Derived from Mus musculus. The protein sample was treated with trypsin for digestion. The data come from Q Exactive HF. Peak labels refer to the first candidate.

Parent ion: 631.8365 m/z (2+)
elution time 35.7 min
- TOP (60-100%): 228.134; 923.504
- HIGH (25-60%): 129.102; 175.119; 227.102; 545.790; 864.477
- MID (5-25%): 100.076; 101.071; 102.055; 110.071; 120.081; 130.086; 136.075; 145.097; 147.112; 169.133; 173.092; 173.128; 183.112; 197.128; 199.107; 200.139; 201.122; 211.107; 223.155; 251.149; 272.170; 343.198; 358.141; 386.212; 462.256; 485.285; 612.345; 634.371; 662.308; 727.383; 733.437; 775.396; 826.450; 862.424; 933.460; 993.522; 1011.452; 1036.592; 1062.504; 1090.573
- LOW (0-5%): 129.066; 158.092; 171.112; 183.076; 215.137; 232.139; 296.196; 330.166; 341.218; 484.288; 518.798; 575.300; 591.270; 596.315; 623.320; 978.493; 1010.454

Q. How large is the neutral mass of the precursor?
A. 1261.658 Da, found by subtracting 1.00728 from the m/z and multiplying the difference by 2.

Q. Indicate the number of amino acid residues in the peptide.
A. It contains 11 residues.

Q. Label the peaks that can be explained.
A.
- y1, 175.119
- y5, 634.371
- y6, 733.437
- y7, 864.477
- y8, 993.522
- y9, 1090.573
- y9(2+), 545.790
- y10(2+), 596.315
- b2, 173.092
- y1-NH3, 158.092
- a2, 145.097
- parent-NH3(2+), 623.320
- int PEM, 358.141
- E immonium, 102.055

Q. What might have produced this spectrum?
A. ATPEMVSMLKR, confident, 99%
Further peaks fit a co-eluting peptide: LNIPVNQVNPR (2+, m/z 632.36): b2 228.134, y2 272.170, b3 341.218, y3 386.212, y4 485.285, y6 727.383, y7 826.450, y8 923.504, y9 1036.592